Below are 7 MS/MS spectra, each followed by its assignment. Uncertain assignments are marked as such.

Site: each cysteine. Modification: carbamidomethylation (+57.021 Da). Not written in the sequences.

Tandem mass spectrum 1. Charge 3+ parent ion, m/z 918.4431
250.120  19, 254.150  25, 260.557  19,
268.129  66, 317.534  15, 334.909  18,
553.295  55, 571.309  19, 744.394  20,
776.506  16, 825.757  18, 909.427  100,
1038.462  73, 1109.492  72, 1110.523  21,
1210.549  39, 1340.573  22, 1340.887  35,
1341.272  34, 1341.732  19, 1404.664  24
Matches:
  TAPSTIPSIDNFEGLTAEGGDDYAALK | 60%
  something unlisted | 40%
Peak identities: y9 at 909.427, y10 at 1038.462, y11 at 1109.492, b6-H2O at 553.295, y12 at 1210.549, b6 at 571.309

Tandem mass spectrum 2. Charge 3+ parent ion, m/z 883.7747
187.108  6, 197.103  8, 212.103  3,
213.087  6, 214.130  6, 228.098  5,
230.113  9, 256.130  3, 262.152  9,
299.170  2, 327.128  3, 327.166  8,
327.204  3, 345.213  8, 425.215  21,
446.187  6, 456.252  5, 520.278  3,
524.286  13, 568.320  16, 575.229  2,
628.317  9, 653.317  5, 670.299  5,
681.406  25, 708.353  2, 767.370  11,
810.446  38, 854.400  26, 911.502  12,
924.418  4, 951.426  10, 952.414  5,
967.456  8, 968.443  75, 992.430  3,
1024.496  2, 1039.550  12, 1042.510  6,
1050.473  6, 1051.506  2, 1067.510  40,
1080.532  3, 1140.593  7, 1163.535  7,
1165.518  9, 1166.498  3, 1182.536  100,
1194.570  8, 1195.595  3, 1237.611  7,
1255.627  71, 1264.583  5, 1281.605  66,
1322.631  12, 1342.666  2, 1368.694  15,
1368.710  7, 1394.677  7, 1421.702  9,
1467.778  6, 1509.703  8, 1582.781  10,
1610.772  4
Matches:
  GRPGTVIETQTDIVDVNSNEVYSR | 99%
Theoretical neutral mass: 2648.3042 Da; Bond coverage: 18 of 23
Peak identities: y10 at 1182.536, y8 at 968.443, b12 at 1255.627, y11 at 1281.605, y9 at 1067.510, b8 at 810.446, y7 at 854.400, b7 at 681.406, y3 at 425.215, b6 at 568.320, y4 at 524.286, b10 at 1039.550, b9 at 911.502, y6 at 767.370, b15 at 1582.781, y8-NH3 at 951.426, TQ internal at 230.113, y10-NH3 at 1165.518, y2 at 262.152, b12++ at 628.317, b2-NH3 at 197.103, y13 at 1509.703, b22++ at 1194.570, y5++ at 327.166, b13 at 1368.710, y12 at 1394.677, b12-H2O at 1237.611, b11 at 1140.593, b14 at 1467.778, TQTD internal at 446.187, b2 at 214.130, y9-NH3 at 1050.473, y5 at 653.317, b9++ at 456.252, y11-NH3 at 1264.583, y14 at 1610.772, TQ-H2O internal at 212.103, b10++ at 520.278, PGT internal at 256.130

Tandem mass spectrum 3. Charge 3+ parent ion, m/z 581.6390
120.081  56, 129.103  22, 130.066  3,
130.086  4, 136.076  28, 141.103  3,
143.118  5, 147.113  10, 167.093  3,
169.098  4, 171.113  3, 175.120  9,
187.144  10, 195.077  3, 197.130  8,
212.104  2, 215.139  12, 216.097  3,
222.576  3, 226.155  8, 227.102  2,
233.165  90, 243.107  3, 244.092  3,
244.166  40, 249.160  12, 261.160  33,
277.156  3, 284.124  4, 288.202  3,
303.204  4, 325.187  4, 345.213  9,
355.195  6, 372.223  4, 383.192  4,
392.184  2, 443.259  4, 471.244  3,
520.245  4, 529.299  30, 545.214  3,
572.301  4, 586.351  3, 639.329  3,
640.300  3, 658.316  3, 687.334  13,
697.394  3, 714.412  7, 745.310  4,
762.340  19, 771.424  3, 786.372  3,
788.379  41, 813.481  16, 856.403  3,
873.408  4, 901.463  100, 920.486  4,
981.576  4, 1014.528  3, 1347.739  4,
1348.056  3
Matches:
  LYDQQNPAVQQLTPK | 99%
Theoretical neutral mass: 1741.8999 Da; Bond coverage: 10 of 14
Peak identities: y2 at 244.166, imm(Y) at 136.076, y1-H2O at 129.103, b6 at 762.340, y7 at 813.481, a2 at 249.160, y1 at 147.113, y3 at 345.213, y2-H2O at 226.155, y6 at 714.412, y1-NH3 at 130.086, b4 at 520.245, y9 at 981.576, b6-NH3 at 745.310, y5 at 586.351, b2 at 277.156, y6-NH3 at 697.394, b3 at 392.184

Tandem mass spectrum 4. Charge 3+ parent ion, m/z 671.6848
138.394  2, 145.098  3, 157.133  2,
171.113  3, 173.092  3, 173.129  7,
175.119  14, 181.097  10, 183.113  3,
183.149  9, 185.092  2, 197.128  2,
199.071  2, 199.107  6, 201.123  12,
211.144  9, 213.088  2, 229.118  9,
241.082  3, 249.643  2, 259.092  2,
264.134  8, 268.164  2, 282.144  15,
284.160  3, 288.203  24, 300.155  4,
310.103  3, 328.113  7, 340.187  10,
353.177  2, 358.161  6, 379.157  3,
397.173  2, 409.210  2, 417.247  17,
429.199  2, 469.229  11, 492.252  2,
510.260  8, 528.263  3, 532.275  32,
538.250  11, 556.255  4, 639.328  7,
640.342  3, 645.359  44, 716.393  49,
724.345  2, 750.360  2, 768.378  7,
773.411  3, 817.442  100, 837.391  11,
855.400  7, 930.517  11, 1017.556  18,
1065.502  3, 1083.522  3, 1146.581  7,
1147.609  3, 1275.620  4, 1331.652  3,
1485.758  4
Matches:
  IDPTTPLEESITALDEIR | 99%
Theoretical neutral mass: 2012.0314 Da; Bond coverage: 13 of 17
Peak identities: y7 at 817.442, y6 at 716.393, y5 at 645.359, y4 at 532.275, y2 at 288.203, y9 at 1017.556, y3 at 417.247, PTT-H2O internal at 282.144, y1 at 175.119, a2 at 201.123, PLEE internal at 469.229, y8 at 930.517, PT-H2O internal at 181.097, PLE internal at 340.187, b2 at 229.118, PL-CO internal at 183.149, PL internal at 211.144, b5-H2O at 510.260, y10 at 1146.581, PT internal at 199.107, LDE internal at 358.161, PTT internal at 300.155, y13 at 1485.758, y11 at 1275.620, TA-CO internal at 145.098, b5 at 528.263, TA internal at 173.092, EE-H2O internal at 241.082, b10 at 1083.522, b10-H2O at 1065.502, PT-CO internal at 171.113, DP internal at 213.088, b4-H2O at 409.210, EE internal at 259.092, ALDE internal at 429.199, DP-CO internal at 185.092

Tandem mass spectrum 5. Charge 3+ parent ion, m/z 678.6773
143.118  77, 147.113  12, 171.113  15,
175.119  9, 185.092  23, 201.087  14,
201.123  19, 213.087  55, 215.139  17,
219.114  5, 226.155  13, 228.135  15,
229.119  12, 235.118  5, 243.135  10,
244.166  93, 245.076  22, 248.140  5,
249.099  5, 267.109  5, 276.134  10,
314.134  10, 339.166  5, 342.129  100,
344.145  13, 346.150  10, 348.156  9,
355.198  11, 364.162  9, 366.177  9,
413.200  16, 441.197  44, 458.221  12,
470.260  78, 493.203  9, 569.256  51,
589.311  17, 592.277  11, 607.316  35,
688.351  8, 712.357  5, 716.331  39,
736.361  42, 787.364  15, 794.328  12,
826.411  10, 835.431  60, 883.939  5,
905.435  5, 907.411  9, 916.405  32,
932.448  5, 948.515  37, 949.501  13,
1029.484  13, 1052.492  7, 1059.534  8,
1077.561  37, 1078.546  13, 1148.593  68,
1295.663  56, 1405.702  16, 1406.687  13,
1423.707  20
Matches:
  GLPDEVQFAELVEHPEPK | 99%
Theoretical neutral mass: 2033.0106 Da; Bond coverage: 14 of 17
Peak identities: PDE internal at 342.129, y2 at 244.166, y4 at 470.260, a2 at 143.118, y10 at 1148.593, y7 at 835.431, y11 at 1295.663, PD internal at 213.087, PDEVQ internal at 569.256, PDEV internal at 441.197, y6 at 736.361, y9 at 1077.561, y8 at 948.515, y5 at 607.316, PD-CO internal at 185.092, DE internal at 245.076, y12 at 1423.707, EV-CO internal at 201.123, EL-CO internal at 215.139, y5-H2O at 589.311, y12-H2O at 1405.702, VQ internal at 228.135, b2 at 171.113, AE internal at 201.087, y2-H2O at 226.155, DEV internal at 344.145, y12-NH3 at 1406.687, y1 at 147.113, EV internal at 229.119, y3-H2O at 355.198, EL internal at 243.135, EHP-H2O internal at 346.150, y14++ at 826.411, QF internal at 276.134, EHPE internal at 493.203, FAE internal at 348.156, VEH internal at 366.177, EHP internal at 364.162, y9-H2O at 1059.534, EH internal at 267.109, HP internal at 235.118, FA internal at 219.114, y15++ at 883.939, EH-H2O internal at 249.099, QF-CO internal at 248.140, y12++ at 712.357, y16++ at 932.448

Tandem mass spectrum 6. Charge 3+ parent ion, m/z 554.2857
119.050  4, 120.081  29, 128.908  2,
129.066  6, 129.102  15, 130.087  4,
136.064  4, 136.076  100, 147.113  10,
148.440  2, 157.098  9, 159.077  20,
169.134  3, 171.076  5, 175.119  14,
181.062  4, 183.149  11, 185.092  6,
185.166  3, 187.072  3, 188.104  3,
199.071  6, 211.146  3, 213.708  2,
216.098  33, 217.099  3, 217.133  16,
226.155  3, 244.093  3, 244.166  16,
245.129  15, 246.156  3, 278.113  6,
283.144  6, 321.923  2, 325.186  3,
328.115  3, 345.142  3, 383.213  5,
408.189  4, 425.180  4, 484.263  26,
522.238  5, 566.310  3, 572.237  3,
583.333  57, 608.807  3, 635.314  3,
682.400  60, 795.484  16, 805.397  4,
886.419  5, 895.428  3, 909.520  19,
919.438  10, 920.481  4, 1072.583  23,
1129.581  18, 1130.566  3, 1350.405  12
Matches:
  TNEPFYNIVVTHAR | 99%
Theoretical neutral mass: 1659.8369 Da; Bond coverage: 11 of 13
Peak identities: imm(Y) at 136.076, y6 at 682.400, y5 at 583.333, b2 at 216.098, imm(F) at 120.081, y4 at 484.263, y9 at 1072.583, y8 at 909.520, PF-CO internal at 217.133, y7 at 795.484, PF internal at 245.129, y1 at 175.119, b2-NH3 at 199.071, YN internal at 278.113, PFYN internal at 522.238, y3 at 383.213, FYN internal at 425.180, PFY internal at 408.189, b2 isotope at 217.099, b3 at 345.142, b3-NH3 at 328.115, y5-NH3 at 566.310, y2 at 246.156, NE internal at 244.093, a2 at 188.104, b5-NH3 at 572.237

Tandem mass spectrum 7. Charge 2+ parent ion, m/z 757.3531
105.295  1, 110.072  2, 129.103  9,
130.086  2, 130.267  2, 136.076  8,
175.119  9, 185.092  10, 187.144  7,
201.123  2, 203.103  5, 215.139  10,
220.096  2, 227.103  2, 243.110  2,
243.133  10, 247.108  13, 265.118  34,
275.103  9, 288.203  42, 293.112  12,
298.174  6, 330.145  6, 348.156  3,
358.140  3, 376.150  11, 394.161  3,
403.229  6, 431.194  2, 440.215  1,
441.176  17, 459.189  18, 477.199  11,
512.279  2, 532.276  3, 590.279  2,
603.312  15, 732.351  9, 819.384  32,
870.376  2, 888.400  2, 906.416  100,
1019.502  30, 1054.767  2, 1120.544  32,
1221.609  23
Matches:
  EYTTLSSEAEDLR | 99%
Theoretical neutral mass: 1512.6944 Da; Bond coverage: 11 of 12
Peak identities: y8 at 906.416, y2 at 288.203, a2 at 265.118, y7 at 819.384, y10 at 1120.544, y9 at 1019.502, y11 at 1221.609, y5 at 603.312, b2 at 293.112, b3-H2O at 376.150, b4-H2O at 477.199, TL internal at 215.139, TT-H2O internal at 185.092, b2-H2O at 275.103, y1 at 175.119, y6 at 732.351, imm(Y) at 136.076, TL-CO internal at 187.144, y3 at 403.229, TT internal at 203.103, b3 at 394.161, y4 at 532.276, y8-H2O at 888.400, b5-H2O at 590.279, LS internal at 201.123

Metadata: The sample was taken from Verticillium dahliae JR2. enzyme=trypsin. What were the spectra measured on? Q Exactive HF. Charge deconvolution was applied to those fragments whose charge was readable.